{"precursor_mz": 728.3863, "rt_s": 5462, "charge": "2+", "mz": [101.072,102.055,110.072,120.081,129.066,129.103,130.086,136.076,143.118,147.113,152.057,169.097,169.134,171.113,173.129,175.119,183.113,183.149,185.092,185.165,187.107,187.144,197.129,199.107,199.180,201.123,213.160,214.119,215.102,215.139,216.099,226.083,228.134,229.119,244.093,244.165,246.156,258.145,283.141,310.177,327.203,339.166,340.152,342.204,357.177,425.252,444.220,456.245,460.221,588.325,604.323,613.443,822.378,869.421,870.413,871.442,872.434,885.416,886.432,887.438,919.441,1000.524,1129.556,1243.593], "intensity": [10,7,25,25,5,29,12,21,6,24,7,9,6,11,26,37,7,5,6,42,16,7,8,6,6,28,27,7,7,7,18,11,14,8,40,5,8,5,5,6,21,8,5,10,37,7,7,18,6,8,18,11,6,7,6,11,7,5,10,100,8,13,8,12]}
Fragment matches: y1 (175.119), y4 (604.323), y7 (887.438), y7²⁺ (444.220), y8 (1000.524), y9 (1129.556), y10 (1243.593), b2 (213.160), b3 (327.203), b4 (456.245), y7-H2O (869.421), y7-NH3 (870.413), b3-NH3 (310.177), a2 (185.165), internal PA (169.097), internal NE-CO (216.099), internal NE-H2O (226.083), internal LN (228.134), internal NE (244.093), internal LNE-H2O (339.166), internal LNE (357.177), imm E (102.055), imm H (110.072), imm Y (136.076)
Likeliest peptide: VLNELPADYH[+15.9949]LR
Chance of being right: 35%
Other possibilities: VLNELP[+15.9949]ADYHLR (prob. 35%)
The peaks do not settle the modification site.

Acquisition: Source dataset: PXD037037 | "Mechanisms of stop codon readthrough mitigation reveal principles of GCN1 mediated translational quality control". The study covers Caenorhabditis elegans and Homo sapiens. The protein sample was treated with trypsin for digestion. The peptide ions were fragmented by HCD; the mass spectrometer was Q Exactive HF.